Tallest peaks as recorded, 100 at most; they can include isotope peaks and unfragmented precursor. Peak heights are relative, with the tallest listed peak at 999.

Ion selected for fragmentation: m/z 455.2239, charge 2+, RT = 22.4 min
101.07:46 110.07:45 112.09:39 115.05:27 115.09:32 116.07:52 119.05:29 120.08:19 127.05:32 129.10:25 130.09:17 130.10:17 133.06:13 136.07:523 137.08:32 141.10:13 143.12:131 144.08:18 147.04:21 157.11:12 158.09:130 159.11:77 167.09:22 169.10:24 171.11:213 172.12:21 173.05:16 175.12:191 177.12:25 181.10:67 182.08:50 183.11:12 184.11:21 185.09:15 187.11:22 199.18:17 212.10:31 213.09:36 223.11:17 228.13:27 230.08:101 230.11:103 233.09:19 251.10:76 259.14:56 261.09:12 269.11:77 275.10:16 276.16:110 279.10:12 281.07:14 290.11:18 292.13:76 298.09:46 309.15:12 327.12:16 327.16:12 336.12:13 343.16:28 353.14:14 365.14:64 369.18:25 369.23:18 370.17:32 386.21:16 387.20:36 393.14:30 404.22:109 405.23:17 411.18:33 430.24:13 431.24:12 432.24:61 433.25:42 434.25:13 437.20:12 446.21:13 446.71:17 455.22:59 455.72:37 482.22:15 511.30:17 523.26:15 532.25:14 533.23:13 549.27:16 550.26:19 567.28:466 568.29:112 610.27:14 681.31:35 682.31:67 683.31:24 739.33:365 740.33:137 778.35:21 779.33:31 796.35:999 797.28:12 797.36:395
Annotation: 175.12 (y1 +R) | 276.16 (y2 +T) | 404.22 (y3 +Q) | 567.28 (y4 +Y) | 682.31 (y5 +D) | 739.33 (y6 +G) | 370.17 (y6++) | 796.35 (y7 +G) | 171.11 (b2 +LG) | 228.13 (b3 +G) | 343.16 (b4 +D) | 157.11 (y1-H2O) | 158.09 (y1-NH3) | 259.14 (y2-NH3) | 386.21 (y3-H2O) | 387.20 (y3-NH3) | 549.27 (y4-H2O) | 550.26 (y4-NH3) | 778.35 (y7-H2O) | 779.33 (y7-NH3) | 143.12 (a2) | 446.21 (precursor-H2O++) | 446.71 (precursor-NH3++) | 455.22 (precursor++) | 115.05 (int GG) | 173.05 (int GD) | 212.10 (int QT-H2O) | 230.08 (int GGD) | 230.11 (int QT) | 251.10 (int DY-CO) | 279.10 (int DY) | 292.13 (int YQ) | 336.12 (int GDY) | 393.14 (int GGDY) | 101.07 (Imm-Q) | 112.09 (Imm-R-NH3) | 136.07 (Imm-Y) | 137.08 (Imm-Y iso1) | 172.12 (b2 iso1) | 405.23 (y3 iso1) | 455.72 (precursor++ iso1) | 568.29 (y4 iso1) | 683.31 (y5 iso1) | 740.33 (y6 iso1) | 797.36 (y7 iso1)
Proposed sequence: LGGDYQTR
Reliability: 0.99
Monoisotopic mass: 908.4352 Da
Precursor error: -2.1 ppm
Bonds covered: 7 of 7
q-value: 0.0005
Measured neutral mass: 908.433 Da

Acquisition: Species of origin: Brugia malayi. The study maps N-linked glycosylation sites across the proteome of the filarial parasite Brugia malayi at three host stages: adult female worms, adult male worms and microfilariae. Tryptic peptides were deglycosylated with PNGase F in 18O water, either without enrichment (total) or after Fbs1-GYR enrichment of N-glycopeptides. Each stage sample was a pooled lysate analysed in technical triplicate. Digestion enzyme: trypsin. Instrument and fragmentation method: Q Exactive, HCD.